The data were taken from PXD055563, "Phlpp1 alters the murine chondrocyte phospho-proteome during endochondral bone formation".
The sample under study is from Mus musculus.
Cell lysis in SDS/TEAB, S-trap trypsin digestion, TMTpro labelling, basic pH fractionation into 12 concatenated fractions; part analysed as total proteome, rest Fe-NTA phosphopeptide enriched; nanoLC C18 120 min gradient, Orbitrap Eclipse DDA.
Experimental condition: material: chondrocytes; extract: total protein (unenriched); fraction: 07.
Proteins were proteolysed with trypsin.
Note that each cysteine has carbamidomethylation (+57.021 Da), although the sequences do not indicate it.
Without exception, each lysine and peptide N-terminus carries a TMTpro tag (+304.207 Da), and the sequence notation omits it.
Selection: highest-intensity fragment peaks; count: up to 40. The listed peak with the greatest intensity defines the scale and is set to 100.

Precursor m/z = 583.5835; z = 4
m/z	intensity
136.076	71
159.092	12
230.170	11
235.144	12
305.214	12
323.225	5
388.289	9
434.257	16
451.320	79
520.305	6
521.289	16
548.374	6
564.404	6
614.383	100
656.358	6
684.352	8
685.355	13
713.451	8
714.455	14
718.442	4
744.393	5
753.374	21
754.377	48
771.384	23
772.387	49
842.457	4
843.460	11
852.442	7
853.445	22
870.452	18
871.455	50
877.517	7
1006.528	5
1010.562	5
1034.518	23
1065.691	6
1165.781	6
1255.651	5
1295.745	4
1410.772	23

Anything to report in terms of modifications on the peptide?
Modifications to report: none.

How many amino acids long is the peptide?
Number of residues: 13.

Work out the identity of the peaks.
y1 451.32 | y2 564.40 | b3 520.31 | b5 1065.69 | b7 1295.75 | b8 1410.77 | y4-NH3 718.44 | W immonium 159.09 | cleaved tag 305.21

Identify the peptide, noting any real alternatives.
GGTLKDDDWGNIK (very strong, 99%)

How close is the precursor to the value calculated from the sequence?
Calculated m/z 583.5836 implies an error of -0.1 ppm.